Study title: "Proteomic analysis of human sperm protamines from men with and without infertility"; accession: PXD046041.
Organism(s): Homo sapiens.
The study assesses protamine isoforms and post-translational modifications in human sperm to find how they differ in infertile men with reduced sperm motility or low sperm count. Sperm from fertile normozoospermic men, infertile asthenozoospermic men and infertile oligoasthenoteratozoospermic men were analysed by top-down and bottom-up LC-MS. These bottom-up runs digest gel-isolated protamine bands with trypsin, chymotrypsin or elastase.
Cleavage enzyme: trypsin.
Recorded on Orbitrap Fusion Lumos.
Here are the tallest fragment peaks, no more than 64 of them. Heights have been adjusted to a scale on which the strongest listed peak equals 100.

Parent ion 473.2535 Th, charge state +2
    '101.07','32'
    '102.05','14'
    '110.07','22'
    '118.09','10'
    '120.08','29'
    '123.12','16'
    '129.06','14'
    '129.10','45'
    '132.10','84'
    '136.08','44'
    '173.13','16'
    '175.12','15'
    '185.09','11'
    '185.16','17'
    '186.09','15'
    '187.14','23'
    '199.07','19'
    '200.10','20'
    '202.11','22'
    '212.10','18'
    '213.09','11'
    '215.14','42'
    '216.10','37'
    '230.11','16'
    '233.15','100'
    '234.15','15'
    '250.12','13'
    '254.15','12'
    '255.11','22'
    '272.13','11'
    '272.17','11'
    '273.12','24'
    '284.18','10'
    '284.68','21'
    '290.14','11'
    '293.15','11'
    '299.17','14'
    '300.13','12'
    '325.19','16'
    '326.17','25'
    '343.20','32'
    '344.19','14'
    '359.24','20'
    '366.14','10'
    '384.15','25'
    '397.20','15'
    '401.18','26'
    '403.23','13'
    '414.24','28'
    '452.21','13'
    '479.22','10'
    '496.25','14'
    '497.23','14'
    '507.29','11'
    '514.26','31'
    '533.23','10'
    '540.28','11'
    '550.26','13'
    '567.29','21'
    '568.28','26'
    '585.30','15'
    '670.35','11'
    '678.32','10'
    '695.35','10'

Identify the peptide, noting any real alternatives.
TNGQLAQTL, 99%

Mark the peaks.
y(1) 132.10
y(2) 233.15
b(2) 216.10
b(3) 273.12
b(4) 401.18
b(5) 514.26
b(6) 585.30
y(2)-H2O 215.14
y(3)-H2O 343.20
y(3)-NH3 344.19
y(4)-H2O 414.24
b(2)-NH3 199.07
b(3)-H2O 255.11
b(4)-NH3 384.15
b(5)-H2O 496.25
b(5)-NH3 497.23
b(6)-H2O 567.29
b(6)-NH3 568.28
b(7)-H2O 695.35
GQ internal 186.09
AQ internal 200.10
QT-H2O internal 212.10
QT internal 230.11
GQL internal 299.17
immonium Q 101.07

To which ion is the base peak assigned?
The peak at m/z 233.15 is assigned to y(2), which represents the last 2 residues (TL), charge 1+.

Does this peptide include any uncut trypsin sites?
There are none.

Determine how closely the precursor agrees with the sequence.
Using the theoretical m/z of 473.2536, one obtains an error of -0.3 ppm.

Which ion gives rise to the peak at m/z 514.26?
m/z 514.26 = b(5); the first 5 residues (TNGQL), charge 1+.